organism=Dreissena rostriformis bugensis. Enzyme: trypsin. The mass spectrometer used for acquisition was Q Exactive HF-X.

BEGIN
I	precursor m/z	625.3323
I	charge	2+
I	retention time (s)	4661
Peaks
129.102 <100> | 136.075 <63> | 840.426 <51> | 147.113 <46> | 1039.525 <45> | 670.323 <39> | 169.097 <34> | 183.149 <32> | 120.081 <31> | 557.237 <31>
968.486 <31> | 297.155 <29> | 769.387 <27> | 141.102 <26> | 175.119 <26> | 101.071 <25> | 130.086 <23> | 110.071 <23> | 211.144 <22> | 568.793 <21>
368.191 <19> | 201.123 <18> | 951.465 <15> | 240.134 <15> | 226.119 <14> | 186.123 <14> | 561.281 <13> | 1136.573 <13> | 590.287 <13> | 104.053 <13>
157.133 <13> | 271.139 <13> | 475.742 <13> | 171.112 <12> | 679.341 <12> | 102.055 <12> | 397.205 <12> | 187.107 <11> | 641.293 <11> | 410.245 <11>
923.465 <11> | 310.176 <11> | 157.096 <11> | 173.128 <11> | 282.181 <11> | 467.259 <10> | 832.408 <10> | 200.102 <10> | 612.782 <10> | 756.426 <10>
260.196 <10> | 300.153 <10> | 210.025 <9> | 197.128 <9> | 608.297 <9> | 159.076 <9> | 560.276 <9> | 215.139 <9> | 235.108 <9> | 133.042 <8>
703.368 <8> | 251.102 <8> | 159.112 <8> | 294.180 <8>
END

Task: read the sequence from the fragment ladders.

The precursor m/z of 625.3323 at charge 2+ translates to a neutral mass of 1248.650 Da.

y ladder as read from the C-terminus, with water plus a proton (19.018) as the base:
y1 147.113: +128.095 = K
y2 310.176: +163.063 = Y
y3 397.205: +87.029 = S
y4 557.237: +160.032 = C(+57.02)
y5 670.323: +113.086 = L/I
y6 769.387: +99.064 = V
y7 840.426: +71.039 = A
y8 968.486: +128.060 = Q
y9 1039.525: +71.039 = A
y10 1136.573: +97.048 = P
From the final y ion to the whole peptide (MH+): 113.08 = L/I

b series, N-terminal end first, starting from the mass of a proton (1.007):
b2 211.144: +210.137 = maybe L/I + P; order not shown
b3 282.181: +71.037 = A

matched_peptide = LPAQAVLC(cam)SYK; calculated_mass = 1248.654 Da. The masses do not tell L from I, so that choice is not read from the ladders.

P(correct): 0.99
Annotation:
129.102	y1-H2O
136.075	imm Y
840.426	y7
147.113	y1
1039.525	y9
670.323	y5
169.097	PA internal
183.149	a2
557.237	y4
968.486	y8
297.155	PAQ internal
769.387	y6
141.102	PA-CO internal
101.071	imm Q
130.086	y1-NH3
211.144	b2
568.793	y10(2+)
368.191	PAQA internal
951.465	y8-NH3
1136.573	y10
271.139	AQA internal
475.742	y8-H2O(2+)
171.112	AV internal
397.205	y3
923.465	b9-NH3
310.176	y2
282.181	b3
467.259	PAQAV internal
200.102	AQ internal
560.276	y10-NH3(2+)
133.042	imm C(cam)
251.102	SY internal